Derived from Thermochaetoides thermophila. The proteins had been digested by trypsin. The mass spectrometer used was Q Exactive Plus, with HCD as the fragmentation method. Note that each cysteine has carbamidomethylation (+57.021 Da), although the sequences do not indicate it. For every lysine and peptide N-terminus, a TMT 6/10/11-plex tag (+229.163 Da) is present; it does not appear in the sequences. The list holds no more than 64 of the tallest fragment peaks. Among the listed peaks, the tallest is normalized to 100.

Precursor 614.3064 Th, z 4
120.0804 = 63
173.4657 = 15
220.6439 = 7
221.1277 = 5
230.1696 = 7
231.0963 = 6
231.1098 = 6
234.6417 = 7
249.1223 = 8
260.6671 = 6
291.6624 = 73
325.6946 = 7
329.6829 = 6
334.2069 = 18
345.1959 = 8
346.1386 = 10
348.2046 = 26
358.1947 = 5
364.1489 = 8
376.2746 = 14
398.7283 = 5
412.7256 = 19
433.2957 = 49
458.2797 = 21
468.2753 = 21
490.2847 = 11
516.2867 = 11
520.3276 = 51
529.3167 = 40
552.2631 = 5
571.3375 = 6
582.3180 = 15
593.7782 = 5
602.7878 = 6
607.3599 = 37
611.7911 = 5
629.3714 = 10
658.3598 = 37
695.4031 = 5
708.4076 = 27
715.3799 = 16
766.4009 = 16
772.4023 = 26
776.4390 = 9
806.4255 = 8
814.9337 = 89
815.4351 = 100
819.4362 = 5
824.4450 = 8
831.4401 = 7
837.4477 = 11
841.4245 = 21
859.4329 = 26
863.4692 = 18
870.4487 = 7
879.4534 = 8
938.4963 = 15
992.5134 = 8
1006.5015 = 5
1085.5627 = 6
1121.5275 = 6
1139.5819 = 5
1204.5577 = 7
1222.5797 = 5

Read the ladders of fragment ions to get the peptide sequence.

Since the precursor at m/z 614.3064 has charge 4+, its neutral mass is 2453.196 Da.

y series, read from the C-terminus, starting from water plus a proton (19.018):
y1 376.2746: +357.2568 = K(+229.16)
y2 433.2957: +57.0211 = G
y3 520.3276: +87.0319 = S
y4 607.3599: +87.0323 = S
y5 708.4076: +101.0477 = T
y6 837.4477: +129.0401 = E
y7 938.4963: +101.0486 = T
y8 1085.5627: +147.0664 = F
Whole peptide (MH+) minus the last y ion: 1368.64 = a gap, not read here

From the N-terminus, the b series, with one proton (1.007) as its origin:
b1 345.1959: +344.1886 = D with the terminal +229.16
b2 458.2797: +113.0838 = L/I
b3 529.3167: +71.0370 = A
b4 658.3598: +129.0431 = E
b5 715.3799: +57.0201 = G
b6 772.4023: +57.0224 = G
b7 859.4329: +87.0306 = S
b8 1006.5015: +147.0686 = F
b9 1121.5275: +115.0260 = D
b10 1222.5797: +101.0522 = T

The complement of y 1085.5627 lies 147.07 from b 1222.5797: F

The match is the peptide DIAEGGSFDTFFTETSSGK. Its calculated mass is 2453.200 Da. Telling L from I takes more than these masses.

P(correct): 99%
Interpreted peaks:
| m/z | ion |
|---|---|
| 376.2746 | y1 |
| 433.2957 | y2 |
| 520.3276 | y3 |
| 260.6671 | y3^2 |
| 607.3599 | y4 |
| 708.4076 | y5 |
| 837.4477 | y6 |
| 938.4963 | y7 |
| 1085.5627 | y8 |
| 345.1959 | b1 |
| 458.2797 | b2 |
| 529.3167 | b3 |
| 658.3598 | b4 |
| 715.3799 | b5 |
| 772.4023 | b6 |
| 859.4329 | b7 |
| 1006.5015 | b8 |
| 1121.5275 | b9 |
| 1222.5797 | b10 |
| 819.4362 | y6-H2O |
| 841.4245 | b7-H2O |
| 1204.5577 | b10-H2O |
| 831.4401 | a7 |
| 221.1277 | TF-CO internal |
| 231.0963 | TE internal |
| 231.1098 | TF-H2O internal |
| 249.1223 | TF internal |
| 346.1386 | FDT-H2O internal |
| 364.1489 | FDT internal |
| 120.0804 | Imm-F |
| 230.1696 | whole tag |